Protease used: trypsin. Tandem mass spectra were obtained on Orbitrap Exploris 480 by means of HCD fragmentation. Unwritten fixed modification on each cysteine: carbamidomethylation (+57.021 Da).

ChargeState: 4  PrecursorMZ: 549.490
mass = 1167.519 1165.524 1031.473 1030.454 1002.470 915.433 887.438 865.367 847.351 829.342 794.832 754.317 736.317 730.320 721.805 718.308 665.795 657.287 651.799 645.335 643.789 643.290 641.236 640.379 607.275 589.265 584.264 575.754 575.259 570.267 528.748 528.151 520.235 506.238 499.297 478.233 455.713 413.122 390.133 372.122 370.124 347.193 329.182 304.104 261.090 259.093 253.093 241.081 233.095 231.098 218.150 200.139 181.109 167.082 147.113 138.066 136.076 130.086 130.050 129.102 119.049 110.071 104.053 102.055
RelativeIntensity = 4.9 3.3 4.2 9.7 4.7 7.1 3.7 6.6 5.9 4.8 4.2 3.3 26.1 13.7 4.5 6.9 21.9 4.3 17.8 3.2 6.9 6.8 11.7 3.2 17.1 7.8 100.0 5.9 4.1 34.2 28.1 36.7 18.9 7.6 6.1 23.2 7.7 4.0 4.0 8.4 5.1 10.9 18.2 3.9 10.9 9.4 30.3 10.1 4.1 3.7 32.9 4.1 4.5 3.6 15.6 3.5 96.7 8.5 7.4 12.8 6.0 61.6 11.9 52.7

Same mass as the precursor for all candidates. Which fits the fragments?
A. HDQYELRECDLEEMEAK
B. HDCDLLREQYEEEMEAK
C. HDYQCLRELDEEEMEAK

HDCDLLREQYEEEMEAK (B). The b and y ions that match come to 9 for A, 19 for B and 11 for C.

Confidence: confident
Matched peaks:
102.055 → imm(E)
104.053 → imm(M)
110.071 → imm(H)
129.102 → y1-H2O
130.086 → y1-NH3
136.076 → imm(Y)
147.113 → y1
200.139 → y2-H2O
218.150 → y2
231.098 → internal-EE-CO
233.095 → internal-EM-CO
241.081 → internal-EE-H2O
253.093 → b2
259.093 → internal-EE
261.090 → internal-EM
329.182 → y3-H2O
347.193 → y3
372.122 → internal-EEM-H2O
390.133 → internal-EEM
413.122 → b3
455.713 → b7 2+
478.233 → y4
520.235 → b8 2+
528.151 → b4
575.259 → b9-H2O 2+
575.754 → b9-NH3 2+
584.264 → b9 2+
589.265 → y5-H2O
607.275 → y5
641.236 → b5
657.287 → b10-NH3 2+
665.795 → b10 2+
718.308 → y6-H2O
721.805 → b11-NH3 2+
730.320 → b11 2+
736.317 → y6
754.317 → b6
794.832 → b12 2+
847.351 → y7-H2O
865.367 → y7
1167.519 → b9